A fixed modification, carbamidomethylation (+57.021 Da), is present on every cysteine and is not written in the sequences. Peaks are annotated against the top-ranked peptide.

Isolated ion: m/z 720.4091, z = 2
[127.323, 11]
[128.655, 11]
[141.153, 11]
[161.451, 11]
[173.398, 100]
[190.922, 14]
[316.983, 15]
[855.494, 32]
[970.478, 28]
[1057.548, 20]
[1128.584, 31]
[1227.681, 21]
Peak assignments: 855.49 -> y7, 1057.55 -> y9, 1128.58 -> y10, 1227.68 -> y11
Call: LVVASDPIVLEER (confidence 0.90)
Mods: none; Elemental formula: C64H110N16O21; Error: +0.3 ppm; Explained intensity: 34%; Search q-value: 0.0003; Protein's organism: Ferrimicrobium acidiphilum; Specificity: one end was not made by the enzyme; Residues whose order the peaks leave open: L1-V2, S5-D6, P7-R13

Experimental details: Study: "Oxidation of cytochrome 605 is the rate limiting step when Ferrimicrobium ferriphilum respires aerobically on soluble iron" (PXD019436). The sample was prepared from Ferrimicrobium acidiphilum DSM 19497. Sample conditions: run type: fraction series; strain: DSM 19497; material: cells; fraction: basic reverse phase fraction 07. Proteolytic enzyme: trypsin. Peptides were fragmented with HCD and the spectra were recorded on Orbitrap Fusion.